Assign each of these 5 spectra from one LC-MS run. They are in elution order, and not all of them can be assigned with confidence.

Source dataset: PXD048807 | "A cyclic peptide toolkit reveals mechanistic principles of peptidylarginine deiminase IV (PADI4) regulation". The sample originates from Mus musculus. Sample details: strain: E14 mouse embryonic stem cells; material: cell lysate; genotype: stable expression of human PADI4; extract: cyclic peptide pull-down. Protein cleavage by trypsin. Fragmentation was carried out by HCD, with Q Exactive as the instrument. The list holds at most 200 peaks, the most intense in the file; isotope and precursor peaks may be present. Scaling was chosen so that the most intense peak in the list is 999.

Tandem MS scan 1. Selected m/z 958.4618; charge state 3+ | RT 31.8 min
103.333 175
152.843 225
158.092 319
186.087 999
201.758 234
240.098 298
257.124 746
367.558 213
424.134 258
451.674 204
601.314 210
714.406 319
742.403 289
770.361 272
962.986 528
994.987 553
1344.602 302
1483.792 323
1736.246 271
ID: NAASQQDAVTEGAM[Oxidation]PAATGKDQ[Deamidated]PPSTGKK, probability 40% / NAASQQDAVTEGAM[Oxidation]PAATGKDQPPSTGKK at M+1, probability 20%
Fragment matches (top candidate):
  158.092 a2
  186.087 b2
  240.098 b3-NH3
  257.124 b3
  714.406 y7
  742.403 y15^2+
  962.986 y20-CH4SO^2+
  994.987 y20^2+
  1483.792 y15

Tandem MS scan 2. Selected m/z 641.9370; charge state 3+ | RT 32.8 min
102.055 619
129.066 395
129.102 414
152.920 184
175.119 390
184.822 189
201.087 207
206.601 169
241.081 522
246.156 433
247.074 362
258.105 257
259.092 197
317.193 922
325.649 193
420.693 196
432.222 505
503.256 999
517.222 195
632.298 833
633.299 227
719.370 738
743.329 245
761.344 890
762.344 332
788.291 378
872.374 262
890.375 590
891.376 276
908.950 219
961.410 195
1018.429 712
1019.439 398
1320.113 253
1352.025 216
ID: EC[Carbamidomethyl]KDGSEVGAEEEADAAR at M+1, probability 99%
Modified residues: carbamidomethylation on C2; Bond coverage: 10 of 17; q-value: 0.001; Order not fixed by the main ion series: E1-V8
Fragment matches:
  102.055 a1
  129.066 int(GA)
  175.119 y1
  201.087 int(AE)
  241.081 int(EE-H2O)
  246.156 y2
  259.092 int(EE)
  317.193 y3
  432.222 y4
  503.256 y5
  517.222 b10^2+
  632.298 y6
  633.299 y6 isotope
  743.329 y7-H2O
  761.344 y7
  762.344 y7 isotope
  788.291 b7-H2O
  872.374 y8-H2O
  890.375 y8
  891.376 y8 isotope
  961.410 y9
  1018.429 y10
  1019.439 y10 isotope

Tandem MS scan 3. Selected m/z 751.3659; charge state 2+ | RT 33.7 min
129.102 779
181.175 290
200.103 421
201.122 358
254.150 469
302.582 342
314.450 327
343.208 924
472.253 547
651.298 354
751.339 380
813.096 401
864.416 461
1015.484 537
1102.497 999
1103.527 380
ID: LSAQSN[Deamidated]SNNIEPAR, probability 35% / LSAQSNSN[Deamidated]NIEPAR, probability 30% / LSAQSNSNN[Deamidated]IEPAR, probability 20%
Fragment matches (top candidate):
  200.103 int(AQ)
  201.122 b2
  254.150 b3-H2O
  343.208 y3
  472.253 y4
  651.298 y12^2+
  1015.484 y9
  1102.497 y10

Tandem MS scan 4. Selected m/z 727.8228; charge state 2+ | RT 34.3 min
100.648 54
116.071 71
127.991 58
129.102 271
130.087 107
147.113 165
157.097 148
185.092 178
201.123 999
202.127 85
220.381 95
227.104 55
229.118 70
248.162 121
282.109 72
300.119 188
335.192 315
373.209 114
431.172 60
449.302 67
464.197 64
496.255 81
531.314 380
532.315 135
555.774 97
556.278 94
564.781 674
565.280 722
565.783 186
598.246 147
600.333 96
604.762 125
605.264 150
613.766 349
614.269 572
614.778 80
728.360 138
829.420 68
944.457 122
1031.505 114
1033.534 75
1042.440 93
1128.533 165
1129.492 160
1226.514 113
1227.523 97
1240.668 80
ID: DIPSDTQS[Phospho]PVSTK, probability 95%
Modified residues: phosphorylation on S8; Bond coverage: 7 of 12; Order not fixed by the main ion series: D1-I2, D5-S8, P9-V10
Fragment matches:
  129.102 y1-H2O
  130.087 y1-NH3
  147.113 y1
  157.097 int(PS-CO)
  185.092 int(PS)
  201.123 a2
  202.127 a2 isotope
  229.118 b2
  248.162 y2
  282.109 int(PSD-H2O)
  300.119 int(PSD)
  335.192 y3
  531.314 y5
  532.315 y5 isotope
  564.781 y11-H3PO4^2+
  565.280 y11-H3PO4^2+ isotope
  565.783 y11-H3PO4^2+ 2nd isotope
  600.333 y6-H3PO4
  604.762 y11-H2O^2+
  605.264 y11-NH3^2+
  613.766 y11^2+
  944.457 y9-H3PO4
  1031.505 y10-H3PO4
  1042.440 y9
  1128.533 y11-H3PO4
  1129.492 y10
  1226.514 y11
  1227.523 y11 isotope

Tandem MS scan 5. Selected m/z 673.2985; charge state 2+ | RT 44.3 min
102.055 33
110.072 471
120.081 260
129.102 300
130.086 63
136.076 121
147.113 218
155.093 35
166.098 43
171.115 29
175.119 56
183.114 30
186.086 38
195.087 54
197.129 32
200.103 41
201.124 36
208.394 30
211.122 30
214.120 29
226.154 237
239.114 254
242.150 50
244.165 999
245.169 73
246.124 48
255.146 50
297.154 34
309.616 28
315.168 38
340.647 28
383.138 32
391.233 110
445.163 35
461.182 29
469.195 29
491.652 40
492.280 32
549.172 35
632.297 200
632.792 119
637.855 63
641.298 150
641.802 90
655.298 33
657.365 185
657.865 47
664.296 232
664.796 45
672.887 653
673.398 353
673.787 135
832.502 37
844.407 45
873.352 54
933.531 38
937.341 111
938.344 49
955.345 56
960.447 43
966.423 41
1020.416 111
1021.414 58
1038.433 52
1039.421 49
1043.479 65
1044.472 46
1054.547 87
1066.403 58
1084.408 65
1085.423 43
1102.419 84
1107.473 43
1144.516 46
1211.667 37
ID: HTM[Oxidation]M[Dioxidation]FSATFPK, probability 90%
Modified residues: oxidation on M3 and dioxidation on M4; Bond coverage: 7 of 10; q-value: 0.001; Order not fixed by the main ion series: H1-T2, F5-A7
Fragment matches:
  110.072 imm. H
  120.081 imm. F
  129.102 y1-H2O
  130.086 y1-NH3
  147.113 y1
  211.122 a2
  226.154 y2-H2O
  239.114 b2
  244.165 y2
  245.169 y2 isotope
  383.138 b6-H2O^2+
  391.233 y3
  492.280 y4
  549.172 b4
  641.298 precursor-CH4SO^2+
  641.802 precursor-CH4SO^2+ isotope
  664.296 precursor-H2O^2+
  664.796 precursor-H2O^2+ isotope
  937.341 b8-H2O
  938.344 b8-H2O isotope
  960.447 y8
  1038.433 b9-CH4SO
  1043.479 y9-CH4SO
  1084.408 b9-H2O
  1102.419 b9
  1107.473 y9